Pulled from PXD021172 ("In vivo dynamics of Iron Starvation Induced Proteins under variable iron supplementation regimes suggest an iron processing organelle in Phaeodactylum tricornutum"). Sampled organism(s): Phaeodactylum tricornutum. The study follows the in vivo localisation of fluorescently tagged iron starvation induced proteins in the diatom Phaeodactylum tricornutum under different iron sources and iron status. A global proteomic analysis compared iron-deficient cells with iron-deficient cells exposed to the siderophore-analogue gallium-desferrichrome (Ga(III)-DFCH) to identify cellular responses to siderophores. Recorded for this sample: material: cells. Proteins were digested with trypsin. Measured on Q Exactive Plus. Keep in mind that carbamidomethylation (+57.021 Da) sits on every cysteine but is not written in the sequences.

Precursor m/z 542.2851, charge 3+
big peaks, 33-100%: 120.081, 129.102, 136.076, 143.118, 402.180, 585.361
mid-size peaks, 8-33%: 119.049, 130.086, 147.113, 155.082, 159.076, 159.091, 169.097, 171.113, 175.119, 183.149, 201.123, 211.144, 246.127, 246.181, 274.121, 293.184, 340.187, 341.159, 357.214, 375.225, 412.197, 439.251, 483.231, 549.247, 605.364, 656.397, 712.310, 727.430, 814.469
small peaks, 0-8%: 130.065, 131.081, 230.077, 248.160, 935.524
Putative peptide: CIQFYVSAAPIEVK
Match confidence: 99%
Other candidates: n/a
PTMs: only the fixed ones | Elemental formula: C75H117N17O21S | Monoisotopic mass: 1623.8331 Da | Intensity explained: 71% | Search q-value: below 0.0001 | Taxon: Phaeodactylum tricornutum
Assigned peaks: 147.113 = y1; 246.181 = y2; 375.225 = y3; 585.361 = y5; 293.184 = y5++; 656.397 = y6; 727.430 = y7; 814.469 = y8; 274.121 = b2; 402.180 = b3; 549.247 = b4; 712.310 = b5; 129.102 = y1-H2O; 130.086 = y1-NH3; 357.214 = y3-H2O; 246.127 = a2; 131.081 = int SA-CO; 159.076 = int SA; 169.097 = int AP; 183.149 = int PI-CO; 211.144 = int PI; 340.187 = int PIE; 120.081 = immonium F; 136.076 = immonium Y